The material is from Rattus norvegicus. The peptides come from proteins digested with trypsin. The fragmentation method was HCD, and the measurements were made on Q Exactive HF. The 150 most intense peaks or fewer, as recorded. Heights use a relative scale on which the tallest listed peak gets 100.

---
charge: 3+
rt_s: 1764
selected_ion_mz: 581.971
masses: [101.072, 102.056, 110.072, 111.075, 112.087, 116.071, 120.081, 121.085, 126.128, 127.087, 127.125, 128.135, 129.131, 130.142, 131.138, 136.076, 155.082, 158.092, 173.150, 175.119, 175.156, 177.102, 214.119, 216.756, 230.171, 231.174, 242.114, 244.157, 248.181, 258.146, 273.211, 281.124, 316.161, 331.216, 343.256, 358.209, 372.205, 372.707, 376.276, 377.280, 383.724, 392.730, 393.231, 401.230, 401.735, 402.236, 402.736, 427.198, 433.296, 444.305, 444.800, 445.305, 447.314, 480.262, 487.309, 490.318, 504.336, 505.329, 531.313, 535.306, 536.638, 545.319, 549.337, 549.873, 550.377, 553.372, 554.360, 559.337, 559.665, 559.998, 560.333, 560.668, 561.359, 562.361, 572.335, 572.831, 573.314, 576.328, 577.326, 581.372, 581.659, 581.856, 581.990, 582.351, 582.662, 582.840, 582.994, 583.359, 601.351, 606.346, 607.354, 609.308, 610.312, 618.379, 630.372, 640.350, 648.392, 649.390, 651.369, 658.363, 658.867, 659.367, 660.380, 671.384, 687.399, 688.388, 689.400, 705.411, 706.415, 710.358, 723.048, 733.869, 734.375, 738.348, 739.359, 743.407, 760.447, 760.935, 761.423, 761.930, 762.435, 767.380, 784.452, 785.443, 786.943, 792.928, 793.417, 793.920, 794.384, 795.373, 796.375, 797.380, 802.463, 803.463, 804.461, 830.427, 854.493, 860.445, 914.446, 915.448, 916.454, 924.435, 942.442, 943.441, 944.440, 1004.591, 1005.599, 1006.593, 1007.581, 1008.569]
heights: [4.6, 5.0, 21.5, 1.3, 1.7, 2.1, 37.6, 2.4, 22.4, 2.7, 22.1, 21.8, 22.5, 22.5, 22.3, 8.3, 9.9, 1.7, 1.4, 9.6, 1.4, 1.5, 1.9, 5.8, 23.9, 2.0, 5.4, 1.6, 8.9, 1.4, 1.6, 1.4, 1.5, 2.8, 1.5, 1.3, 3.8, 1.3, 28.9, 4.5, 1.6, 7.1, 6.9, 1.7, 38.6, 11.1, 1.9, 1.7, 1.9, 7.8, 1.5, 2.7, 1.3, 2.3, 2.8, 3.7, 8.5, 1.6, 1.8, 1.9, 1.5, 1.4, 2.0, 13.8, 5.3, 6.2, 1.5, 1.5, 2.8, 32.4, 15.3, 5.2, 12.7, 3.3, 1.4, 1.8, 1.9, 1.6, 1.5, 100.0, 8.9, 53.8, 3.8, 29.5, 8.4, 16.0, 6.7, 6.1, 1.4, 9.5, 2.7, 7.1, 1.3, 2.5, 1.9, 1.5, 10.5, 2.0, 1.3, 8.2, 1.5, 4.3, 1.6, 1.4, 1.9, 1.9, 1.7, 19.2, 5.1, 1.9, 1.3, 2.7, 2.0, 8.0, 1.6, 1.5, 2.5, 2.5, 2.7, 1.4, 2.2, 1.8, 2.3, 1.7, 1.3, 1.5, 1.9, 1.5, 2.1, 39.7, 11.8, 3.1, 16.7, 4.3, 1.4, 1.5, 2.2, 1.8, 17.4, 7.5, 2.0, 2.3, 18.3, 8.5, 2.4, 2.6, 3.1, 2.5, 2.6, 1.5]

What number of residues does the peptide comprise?
Number of residues: 12.

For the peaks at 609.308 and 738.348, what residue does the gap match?
The gap comes to 129.040. The residue that fits is glutamate (E), residue mass 129.043.

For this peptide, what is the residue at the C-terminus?
Lysine, K.

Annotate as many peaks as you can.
[(376.276, "y1"), (504.336, "y2"), (561.359, "y3"), (648.392, "y4"), (705.411, "y5"), (802.463, "y6"), (401.735, "y6(2+)"), (480.262, "b2"), (609.308, "b3"), (738.348, "b4"), (795.373, "b5"), (942.442, "b6"), (487.309, "y2-NH3"), (244.157, "y2-NH3(2+)"), (630.372, "y4-H2O"), (687.399, "y5-H2O"), (688.388, "y5-NH3"), (784.452, "y6-H2O"), (785.443, "y6-NH3"), (392.730, "y6-H2O(2+)"), (924.435, "b6-H2O"), (710.358, "a4"), (767.380, "a5"), (914.446, "a6"), (127.087, "int(PG-CO)"), (155.082, "int(PG)"), (242.114, "int(PGS)"), (101.072, "Q immonium"), (102.056, "E immonium"), (120.081, "F immonium"), (136.076, "Y immonium"), (230.171, "intact tag"), (126.128, "reporter ion"), (127.125, "reporter ion"), (128.135, "reporter ion"), (129.131, "reporter ion"), (130.142, "reporter ion"), (131.138, "reporter ion"), (121.085, "F immonium 13C"), (231.174, "intact tag 13C"), (377.280, "y1 13C"), (393.231, "y6-H2O(2+) 13C"), (402.236, "y6(2+) 13C"), (402.736, "y6(2+) 13C2"), (562.361, "y3 13C"), (610.312, "b3 13C"), (649.390, "y4 13C"), (706.415, "y5 13C"), (796.375, "b5 13C"), (797.380, "b5 13C2"), (803.463, "y6 13C"), (804.461, "y6 13C2"), (915.448, "a6 13C"), (916.454, "a6 13C2"), (943.441, "b6 13C"), (944.440, "b6 13C2")]

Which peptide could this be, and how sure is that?
[TMT6plex]-YSEEGFPGSGQK[TMT6plex] - 99%

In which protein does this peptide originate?
RNA binding motif protein 12B (Rbm12b, D3ZM54), residues 389 to 400 (not unique: other genes encoding it, 1).

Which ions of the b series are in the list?
b2, b3, b4, b5 and b6.

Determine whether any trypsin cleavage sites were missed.
None.